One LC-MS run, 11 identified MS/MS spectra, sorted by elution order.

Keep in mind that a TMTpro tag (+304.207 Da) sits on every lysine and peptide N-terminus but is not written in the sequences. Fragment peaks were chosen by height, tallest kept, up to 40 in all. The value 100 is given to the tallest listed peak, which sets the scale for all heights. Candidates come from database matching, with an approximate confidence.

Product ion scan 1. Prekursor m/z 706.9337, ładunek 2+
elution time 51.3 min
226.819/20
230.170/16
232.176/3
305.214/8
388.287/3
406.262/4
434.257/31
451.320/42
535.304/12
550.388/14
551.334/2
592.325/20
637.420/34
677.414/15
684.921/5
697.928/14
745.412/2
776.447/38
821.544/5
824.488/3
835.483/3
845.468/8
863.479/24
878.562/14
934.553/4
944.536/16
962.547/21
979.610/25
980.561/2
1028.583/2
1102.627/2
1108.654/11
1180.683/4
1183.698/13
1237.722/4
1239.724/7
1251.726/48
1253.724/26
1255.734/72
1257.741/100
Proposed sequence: ETGIASVK
ID confidence: high
Residues the ladder does not order: I4-A5
Peak assignments:
| m/z | ion |
|---|---|
| 305.214 | whole tag |
| 406.262 | a(1) |
| 434.257 | b(1) |
| 451.320 | y(1) |
| 535.304 | b(2) |
| 550.388 | y(2) |
| 592.325 | b(3) |
| 637.420 | y(3) |
| 697.928 | parent-H2O(2+) |
| 776.447 | b(5) |
| 821.544 | y(5) |
| 835.483 | a(6) |
| 845.468 | b(6)-H2O |
| 863.479 | b(6) |
| 878.562 | y(6) |
| 934.553 | a(7) |
| 944.536 | b(7)-H2O |
| 962.547 | b(7) |
| 979.610 | y(7) |

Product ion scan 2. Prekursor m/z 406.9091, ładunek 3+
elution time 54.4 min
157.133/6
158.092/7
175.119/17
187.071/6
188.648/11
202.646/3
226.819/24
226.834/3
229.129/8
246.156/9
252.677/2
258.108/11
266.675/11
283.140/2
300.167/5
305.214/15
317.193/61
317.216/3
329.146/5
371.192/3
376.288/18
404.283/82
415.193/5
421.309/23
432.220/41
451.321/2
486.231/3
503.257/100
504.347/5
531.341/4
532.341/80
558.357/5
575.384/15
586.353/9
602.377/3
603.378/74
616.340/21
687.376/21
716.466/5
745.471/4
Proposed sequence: VQALADAAR
ID confidence: high
Residues the ladder does not order: none
Peak assignments:
| m/z | ion |
|---|---|
| 158.092 | y(1)-NH3 |
| 175.119 | y(1) |
| 187.071 | internal AD |
| 229.129 | y(2)-NH3 |
| 246.156 | y(2) |
| 258.108 | internal ADA |
| 300.167 | y(3)-NH3 |
| 305.214 | whole tag |
| 317.193 | y(3) |
| 329.146 | internal ADAA |
| 371.192 | internal ALAD |
| 376.288 | a(1) |
| 404.283 | b(1) |
| 415.193 | y(4)-NH3 |
| 432.220 | y(4) |
| 486.231 | y(5)-NH3 |
| 503.257 | y(5) |
| 504.347 | a(2) |
| 532.341 | b(2) |
| 575.384 | a(3) |
| 586.353 | b(3)-NH3 |
| 603.378 | b(3) |
| 616.340 | y(6) |
| 687.376 | y(7) |
| 716.466 | b(4) |

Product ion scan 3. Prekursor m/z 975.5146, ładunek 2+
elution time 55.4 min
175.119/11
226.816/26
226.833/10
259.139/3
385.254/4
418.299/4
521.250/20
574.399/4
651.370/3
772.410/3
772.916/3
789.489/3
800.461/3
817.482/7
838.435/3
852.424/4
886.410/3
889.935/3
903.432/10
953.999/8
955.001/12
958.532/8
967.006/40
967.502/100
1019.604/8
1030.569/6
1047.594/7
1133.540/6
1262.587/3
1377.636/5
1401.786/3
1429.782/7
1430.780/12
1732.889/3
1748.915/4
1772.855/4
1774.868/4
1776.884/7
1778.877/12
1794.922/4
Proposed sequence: IRNEMVPGVEGGMTR
ID confidence: high
Residues the ladder does not order: M5-V6, P7-E10, M13-T14
Peak assignments:
| m/z | ion |
|---|---|
| 175.119 | y(1) |
| 259.139 | y(2)-NH3 |
| 418.299 | b(1) |
| 521.250 | y(5) |
| 574.399 | b(2) |
| 772.410 | b(12)(2+) |
| 772.916 | b(12)(2+) 13C |
| 789.489 | a(4) |
| 800.461 | b(4)-NH3 |
| 817.482 | b(4) |
| 886.410 | y(9)-NH3 |
| 903.432 | y(9) |
| 967.006 | parent-NH3(2+) |
| 1019.604 | a(6) |
| 1030.569 | b(6)-NH3 |
| 1047.594 | b(6) |
| 1133.540 | y(11) |
| 1262.587 | y(12) |
| 1401.786 | a(10) |
| 1429.782 | b(10) |

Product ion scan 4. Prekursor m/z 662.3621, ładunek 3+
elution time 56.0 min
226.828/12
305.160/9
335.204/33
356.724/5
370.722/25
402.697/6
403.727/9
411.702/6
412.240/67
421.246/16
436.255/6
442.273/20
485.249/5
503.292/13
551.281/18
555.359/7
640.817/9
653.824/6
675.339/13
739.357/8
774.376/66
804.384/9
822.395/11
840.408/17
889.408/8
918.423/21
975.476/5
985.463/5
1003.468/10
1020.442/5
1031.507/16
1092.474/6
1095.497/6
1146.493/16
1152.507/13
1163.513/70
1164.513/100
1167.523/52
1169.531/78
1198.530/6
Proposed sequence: HLNATIINEGDINTR
ID confidence: high
Residues the ladder does not order: G10-D11, I12-R15
Peak assignments:
| m/z | ion |
|---|---|
| 335.204 | b(3)(2+) |
| 370.722 | b(4)(2+) |
| 402.697 | y(7)(2+) |
| 412.240 | b(5)-H2O(2+) |
| 421.246 | b(5)(2+) |
| 442.273 | b(1) |
| 503.292 | y(4) |
| 555.359 | b(2) |
| 675.339 | y(6) |
| 804.384 | y(7) |
| 918.423 | y(8) |
| 1031.507 | y(9) |
Apparently also in the isolation window: MDSTTYFR [z=2] - y(3) 485.249, b(2) 551.281, b(4) 739.357, y(6) 774.376, b(5) 840.408, y(7) 889.408, b(6) 1003.468

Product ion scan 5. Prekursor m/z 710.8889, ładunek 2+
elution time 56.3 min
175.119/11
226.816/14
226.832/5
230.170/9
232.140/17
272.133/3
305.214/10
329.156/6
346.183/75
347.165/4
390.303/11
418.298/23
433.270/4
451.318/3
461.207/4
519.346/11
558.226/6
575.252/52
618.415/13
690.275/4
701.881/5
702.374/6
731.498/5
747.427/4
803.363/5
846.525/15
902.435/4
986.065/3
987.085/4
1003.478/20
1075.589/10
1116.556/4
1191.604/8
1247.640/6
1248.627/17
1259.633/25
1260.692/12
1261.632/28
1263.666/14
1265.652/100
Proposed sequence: ITVLDNDGNR
ID confidence: high
Residues the ladder does not order: G8-N9
Peak assignments:
| m/z | ion |
|---|---|
| 175.119 | y(1) |
| 272.133 | y(2)-NH3 |
| 305.214 | whole tag |
| 329.156 | y(3)-NH3 |
| 346.183 | y(3) |
| 390.303 | a(1) |
| 418.298 | b(1) |
| 461.207 | y(4) |
| 519.346 | b(2) |
| 558.226 | y(5)-NH3 |
| 575.252 | y(5) |
| 618.415 | b(3) |
| 690.275 | y(6) |
| 701.881 | parent-H2O(2+) |
| 702.374 | parent-NH3(2+) |
| 731.498 | b(4) |
| 803.363 | y(7) |
| 846.525 | b(5) |
| 902.435 | y(8) |
| 1003.478 | y(9) |
| 1075.589 | b(7) |

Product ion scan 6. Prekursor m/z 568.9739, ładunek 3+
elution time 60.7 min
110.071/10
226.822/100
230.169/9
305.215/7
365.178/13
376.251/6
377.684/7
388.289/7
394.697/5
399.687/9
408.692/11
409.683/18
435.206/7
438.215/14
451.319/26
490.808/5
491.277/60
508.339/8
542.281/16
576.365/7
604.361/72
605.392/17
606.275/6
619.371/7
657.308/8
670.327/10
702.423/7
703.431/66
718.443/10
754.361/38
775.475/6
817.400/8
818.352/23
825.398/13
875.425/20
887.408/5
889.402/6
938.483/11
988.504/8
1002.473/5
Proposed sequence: ADIVIAPDM[Oxidation]HFR
ID confidence: high
Residues the ladder does not order: P7-D8, M9-R12
Peak assignments:
| m/z | ion |
|---|---|
| 110.071 | H immonium |
| 305.215 | whole tag |
| 376.251 | b(1) |
| 377.684 | y(6)-CH4SO(2+) |
| 409.683 | y(6)(2+) |
| 491.277 | b(2) |
| 542.281 | y(9)-H2O(2+) |
| 576.365 | a(3) |
| 604.361 | b(3) |
| 606.275 | y(4) |
| 657.308 | y(5)-CH4SO |
| 703.431 | b(4) |
| 754.361 | y(6)-CH4SO |
| 818.352 | y(6) |
| 825.398 | y(7)-CH4SO |
| 889.402 | y(7) |
| 938.483 | y(8)-CH4SO |
| 1002.473 | y(8) |

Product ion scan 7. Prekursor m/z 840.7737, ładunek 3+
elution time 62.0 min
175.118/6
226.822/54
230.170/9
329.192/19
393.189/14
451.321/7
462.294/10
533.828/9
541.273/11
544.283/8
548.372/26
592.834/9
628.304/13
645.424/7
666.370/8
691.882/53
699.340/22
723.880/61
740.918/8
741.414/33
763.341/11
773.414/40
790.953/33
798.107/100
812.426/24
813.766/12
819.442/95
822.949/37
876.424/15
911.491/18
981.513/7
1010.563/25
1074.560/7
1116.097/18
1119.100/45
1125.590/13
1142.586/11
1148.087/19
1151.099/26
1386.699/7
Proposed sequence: KGEM[Oxidation]NFDVVIASPDAM[Oxidation]R
ID confidence: high
Residues the ladder does not order: K1-E3, M4-N5, A11-D14, A15-M16
Peak assignments:
| m/z | ion |
|---|---|
| 175.118 | y(1) |
| 329.192 | y(3)-CH4SO |
| 393.189 | y(3) |
| 462.294 | b(3)(2+) |
| 541.273 | y(5)-CH4SO |
| 592.834 | b(5)(2+) |
| 628.304 | y(6)-CH4SO |
| 666.370 | b(6)(2+) |
| 699.340 | y(7)-CH4SO |
| 723.880 | b(7)(2+) |
| 763.341 | y(7) |
| 773.414 | b(8)(2+) |
| 812.426 | y(8)-CH4SO |
| 819.442 | parent-CH4SO(3+) |
| 822.949 | b(9)(2+) |
| 876.424 | y(8) |
| 911.491 | y(9)-CH4SO |
| 1010.563 | y(10)-CH4SO |
| 1074.560 | y(10) |
| 1125.590 | y(11)-CH4SO |
| 1386.699 | y(13)-CH4SO |

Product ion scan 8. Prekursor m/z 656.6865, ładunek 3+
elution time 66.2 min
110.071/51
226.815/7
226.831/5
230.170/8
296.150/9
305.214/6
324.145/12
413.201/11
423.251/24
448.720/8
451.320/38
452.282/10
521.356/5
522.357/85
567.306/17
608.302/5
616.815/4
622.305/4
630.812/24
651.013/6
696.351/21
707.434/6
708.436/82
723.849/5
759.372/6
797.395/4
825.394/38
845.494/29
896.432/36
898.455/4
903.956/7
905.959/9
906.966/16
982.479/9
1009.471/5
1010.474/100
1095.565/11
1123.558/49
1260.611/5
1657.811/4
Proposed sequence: FDEEANIHWAK
ID confidence: high
Residues the ladder does not order: none
Peak assignments:
| m/z | ion |
|---|---|
| 110.071 | H immonium |
| 296.150 | internal HW-CO |
| 305.214 | whole tag |
| 324.145 | internal HW |
| 423.251 | y(4)(2+) |
| 451.320 | y(1) |
| 452.282 | b(1) |
| 522.357 | y(2) |
| 567.306 | b(2) |
| 622.305 | b(8)-NH3(2+) |
| 630.812 | b(8)(2+) |
| 651.013 | parent-NH3(3+) |
| 696.351 | b(3) |
| 708.436 | y(3) |
| 723.849 | b(9)(2+) |
| 759.372 | b(10)(2+) |
| 797.395 | a(4) |
| 825.394 | b(4) |
| 845.494 | y(4) |
| 896.432 | b(5) |
| 982.479 | a(6) |
| 1010.474 | b(6) |
| 1095.565 | a(7) |
| 1123.558 | b(7) |
| 1260.611 | b(8) |

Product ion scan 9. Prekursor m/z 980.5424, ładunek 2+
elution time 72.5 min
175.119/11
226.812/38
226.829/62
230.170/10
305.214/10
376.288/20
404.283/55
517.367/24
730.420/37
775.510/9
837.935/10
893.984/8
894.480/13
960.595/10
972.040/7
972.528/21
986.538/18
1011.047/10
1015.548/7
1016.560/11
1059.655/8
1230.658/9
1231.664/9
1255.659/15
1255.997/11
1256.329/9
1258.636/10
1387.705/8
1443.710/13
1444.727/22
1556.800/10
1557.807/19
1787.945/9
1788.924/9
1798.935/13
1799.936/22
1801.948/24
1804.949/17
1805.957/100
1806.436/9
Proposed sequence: VIGQNEAVDAVSNAIR
ID confidence: fairly high
Residues the ladder does not order: G3-Q4, N5-E6, V8-D9, A10-I15
Peak assignments:
| m/z | ion |
|---|---|
| 175.119 | y(1) |
| 305.214 | whole tag |
| 376.288 | a(1) |
| 404.283 | b(1) |
| 517.367 | b(2) |
| 730.420 | y(7) |
| 1015.548 | y(10) |
| 1016.560 | b(7) |
| 1230.658 | b(9) |
| 1231.664 | b(9) 13C |
| 1258.636 | y(12) |
| 1443.710 | y(14) |
| 1556.800 | y(15) |

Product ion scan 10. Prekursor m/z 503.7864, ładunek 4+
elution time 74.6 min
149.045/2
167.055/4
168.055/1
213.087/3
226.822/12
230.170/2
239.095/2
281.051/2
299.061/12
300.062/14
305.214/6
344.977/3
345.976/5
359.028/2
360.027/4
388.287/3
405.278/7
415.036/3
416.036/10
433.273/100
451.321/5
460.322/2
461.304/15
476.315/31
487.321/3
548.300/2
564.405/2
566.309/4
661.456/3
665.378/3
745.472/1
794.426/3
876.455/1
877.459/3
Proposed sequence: SSSVETMPDLPLK
ID confidence: fairly high
Residues the ladder does not order: S1-S3, T6-L10
Peak assignments:
| m/z | ion |
|---|---|
| 305.214 | whole tag |
| 451.321 | y(1) |
| 548.300 | b(3)-H2O |
| 564.405 | y(2) |
| 566.309 | b(3) |
| 661.456 | y(3) |
| 665.378 | b(4) |
| 794.426 | b(5) |
| 877.459 | b(6)-H2O |

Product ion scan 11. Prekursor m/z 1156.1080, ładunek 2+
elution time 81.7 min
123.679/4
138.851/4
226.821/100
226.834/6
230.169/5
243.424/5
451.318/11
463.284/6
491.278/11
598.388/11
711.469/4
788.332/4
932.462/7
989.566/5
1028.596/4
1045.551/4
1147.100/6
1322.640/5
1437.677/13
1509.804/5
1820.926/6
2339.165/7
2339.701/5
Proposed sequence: GEPGTGEINYDYLFK
ID confidence: high
Residues the ladder does not order: G1-E2, P3-E7, N9-Y10
Peak assignments:
| m/z | ion |
|---|---|
| 451.318 | y(1) |
| 463.284 | a(2) |
| 491.278 | b(2) |
| 598.388 | y(2) |
| 711.469 | y(3) |
| 932.462 | b(7) |
| 989.566 | y(5) |
| 1045.551 | b(8) |
| 1147.100 | parent-H2O(2+) |
| 1322.640 | b(10) |
| 1437.677 | b(11) |
| 1820.926 | y(13) |

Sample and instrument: Peptides were generated by digestion with trypsin. Instrument used: Orbitrap Fusion Lumos.